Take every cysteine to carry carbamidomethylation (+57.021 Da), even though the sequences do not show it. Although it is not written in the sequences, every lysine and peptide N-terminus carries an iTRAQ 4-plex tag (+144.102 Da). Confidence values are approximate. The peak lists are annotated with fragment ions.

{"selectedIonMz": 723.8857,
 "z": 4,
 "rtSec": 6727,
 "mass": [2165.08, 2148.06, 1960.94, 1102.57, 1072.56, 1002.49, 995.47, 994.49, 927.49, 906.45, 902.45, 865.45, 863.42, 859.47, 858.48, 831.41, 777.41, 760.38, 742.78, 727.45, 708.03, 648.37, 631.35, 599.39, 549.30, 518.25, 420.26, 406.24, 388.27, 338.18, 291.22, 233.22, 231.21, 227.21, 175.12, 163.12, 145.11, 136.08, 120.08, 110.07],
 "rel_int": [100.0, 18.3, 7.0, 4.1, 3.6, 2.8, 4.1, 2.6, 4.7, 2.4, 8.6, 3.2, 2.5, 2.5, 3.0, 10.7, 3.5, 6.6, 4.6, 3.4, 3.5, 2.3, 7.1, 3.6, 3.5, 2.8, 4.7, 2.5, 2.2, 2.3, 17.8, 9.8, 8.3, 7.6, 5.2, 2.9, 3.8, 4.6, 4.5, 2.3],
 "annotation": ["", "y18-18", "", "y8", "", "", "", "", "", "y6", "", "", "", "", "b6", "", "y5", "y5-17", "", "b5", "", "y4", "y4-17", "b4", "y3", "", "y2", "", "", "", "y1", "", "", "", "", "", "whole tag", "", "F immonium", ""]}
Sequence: ILIDQMSIFADLQGTPVEEVEEK (fairly confident, 90%)
PTMs: only the fixed ones; Chemical formula: C123[13C]6H210N28[15N]2O42S; Monoisotopic mass: 2891.5082 Da; Precursor error: +1.9 ppm; Matched intensity: 30%; Backbone bonds with an ion: 10 of 22; Protein: DNA-directed RNA polymerase subunit alpha (rpoA, Q5F5V2); Neutral mass: 2891.514 Da; Order not shown by the fragments: I1-D4, S7-T15, P16-V17

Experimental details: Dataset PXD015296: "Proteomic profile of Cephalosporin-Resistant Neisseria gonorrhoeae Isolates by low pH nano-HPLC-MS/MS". Species sampled: Neisseria gonorrhoeae. Sample details: material: cells; medium: GC agar; time: 20 h growth; extract: whole-cell lysate, tryptic peptides; itraq channels: reference strain ATCC 49226 (114) and three cephalosporin-resistant clinical isolates (115, 116, 117). Digestion: trypsin. Mass spectrometer used: Q Exactive.